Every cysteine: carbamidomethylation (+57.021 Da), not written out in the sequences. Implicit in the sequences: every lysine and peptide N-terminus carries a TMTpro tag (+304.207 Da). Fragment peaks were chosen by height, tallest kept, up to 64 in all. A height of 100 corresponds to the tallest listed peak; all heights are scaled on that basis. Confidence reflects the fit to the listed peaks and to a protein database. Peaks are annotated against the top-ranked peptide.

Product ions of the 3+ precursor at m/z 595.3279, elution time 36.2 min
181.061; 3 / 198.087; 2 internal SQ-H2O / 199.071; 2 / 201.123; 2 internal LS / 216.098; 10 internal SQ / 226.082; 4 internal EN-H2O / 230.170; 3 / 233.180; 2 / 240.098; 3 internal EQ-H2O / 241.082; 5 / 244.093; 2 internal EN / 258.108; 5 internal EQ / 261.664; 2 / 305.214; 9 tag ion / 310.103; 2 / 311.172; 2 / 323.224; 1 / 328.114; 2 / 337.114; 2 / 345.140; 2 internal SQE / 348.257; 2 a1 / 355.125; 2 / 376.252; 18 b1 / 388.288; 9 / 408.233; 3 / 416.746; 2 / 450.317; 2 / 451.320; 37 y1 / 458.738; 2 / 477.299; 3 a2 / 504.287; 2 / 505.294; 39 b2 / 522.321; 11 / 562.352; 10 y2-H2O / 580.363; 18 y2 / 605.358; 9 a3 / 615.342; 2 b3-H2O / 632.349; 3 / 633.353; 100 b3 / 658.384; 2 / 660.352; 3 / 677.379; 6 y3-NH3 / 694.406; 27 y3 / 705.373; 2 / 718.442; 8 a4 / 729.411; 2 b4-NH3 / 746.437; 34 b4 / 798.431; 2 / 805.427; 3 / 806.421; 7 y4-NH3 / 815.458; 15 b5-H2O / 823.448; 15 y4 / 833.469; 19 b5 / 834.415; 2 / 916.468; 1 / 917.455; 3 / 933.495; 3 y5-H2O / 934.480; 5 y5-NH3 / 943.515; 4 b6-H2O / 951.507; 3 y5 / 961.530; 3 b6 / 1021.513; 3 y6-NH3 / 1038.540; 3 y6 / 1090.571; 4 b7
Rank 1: AEQLSQENEK
Reliability: near certain
Close rivals: none found
Molecular formula: C63[13C]14H128N16[15N]4O27; Mass error: +0.6 ppm; From protein: Sperm antigen with calponin homology and coiled-coil domains 1 (Specc1, A0A0G2K5D7); Organism: Rattus norvegicus; Residues whose order the peaks leave open: none

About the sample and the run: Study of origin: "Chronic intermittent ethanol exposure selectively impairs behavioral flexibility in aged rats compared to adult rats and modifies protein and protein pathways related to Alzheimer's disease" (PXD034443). In terms of species, the sample is from Rattus norvegicus. Experimental condition: material: hippocampus; time: aged (70 weeks old at start); tmt mix: ethanol gavage and water gavage rats; fraction: 15. Protein cleavage by trypsin. Acquisition was done on Q Exactive HF.